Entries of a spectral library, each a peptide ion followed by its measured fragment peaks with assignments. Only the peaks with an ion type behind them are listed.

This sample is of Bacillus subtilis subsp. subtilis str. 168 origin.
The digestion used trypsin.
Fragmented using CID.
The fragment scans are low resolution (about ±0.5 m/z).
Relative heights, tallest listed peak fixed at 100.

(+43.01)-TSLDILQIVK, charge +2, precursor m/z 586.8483
BEGIN PEAKS
214.1  5 (b2-18)
246.2  7 (y2)
345.0  4 (b3)
359.2  10 (y3)
460.2  11 (b4)
487.3  42 (y4)
505.8  12 (y9-18(2+))
514.8  5 (y9(2+))
573.3  16 (b5)
574.3  4 (b5 iso1)
578.0  100 (p-18(2+))
600.5  24 (y5)
686.4  32 (b6)
687.3  5 (b6 iso1)
713.4  9 (y6)
828.5  27 (y7)
927.6  14 (b8)
941.6  5 (y8)
1010.6  13 (y9-18)
1026.5  48 (b9)
1027.3  6 (b9 iso1)
1028.7  9 (y9)
END PEAKS
Estimated probability: 0.90